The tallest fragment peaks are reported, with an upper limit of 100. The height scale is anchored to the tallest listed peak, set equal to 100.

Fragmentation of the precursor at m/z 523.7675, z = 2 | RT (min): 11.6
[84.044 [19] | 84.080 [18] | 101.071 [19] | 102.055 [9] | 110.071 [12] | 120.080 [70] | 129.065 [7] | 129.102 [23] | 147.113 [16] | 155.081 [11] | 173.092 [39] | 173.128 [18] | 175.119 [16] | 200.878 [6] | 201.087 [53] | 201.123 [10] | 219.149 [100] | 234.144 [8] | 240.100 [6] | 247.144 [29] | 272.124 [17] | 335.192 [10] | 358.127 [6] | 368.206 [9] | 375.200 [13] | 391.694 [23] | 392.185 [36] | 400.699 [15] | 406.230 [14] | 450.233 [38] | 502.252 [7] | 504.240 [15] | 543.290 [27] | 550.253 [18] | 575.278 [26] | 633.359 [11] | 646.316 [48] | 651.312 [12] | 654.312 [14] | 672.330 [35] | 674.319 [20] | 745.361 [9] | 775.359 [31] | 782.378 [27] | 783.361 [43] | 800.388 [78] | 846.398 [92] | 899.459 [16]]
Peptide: FVQEHATSK - 0.99
Calculated monoisotopic mass: 1045.5193 Da; Error: +1.1 ppm; Share of listed intensity explained: 64%; Bonds covered: 8 of 8; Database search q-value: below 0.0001; Source protein: protein disulfide-isomerase (TGME49_238040, S8GGD3)
Annotated peaks: a_2 = 219.149, y_7 = 800.388, immonium F = 120.080, y_7-NH3 = 783.361, internal AT = 173.092, y_8++ = 450.233, y_7-NH3++ = 392.185, y_6 = 672.330, b_2 = 247.144, y_5 = 543.290, y_7-H2O = 782.378, y_7-H2O++ = 391.694, y_1-H2O = 129.102, immonium Q = 101.071, immonium E-H2O = 84.044, immonium K-NH3 = 84.080, y_8 = 899.459, y_1 = 147.113, y_7++ = 400.699, b_4 = 504.240, y_4 = 406.230, b_3 = 375.200, immonium H = 110.071, internal AT-H2O = 155.081, y_3 = 335.192, immonium E = 102.055, y_2 = 234.144

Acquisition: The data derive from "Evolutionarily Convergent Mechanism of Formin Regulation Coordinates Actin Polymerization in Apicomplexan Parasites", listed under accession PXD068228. In terms of species, the sample is from Toxoplasma gondii ME49. Recorded for this sample: strain: ME49; extract: in-gel tryptic digest. The sample was digested using trypsin. Note that the instrument was Orbitrap Eclipse.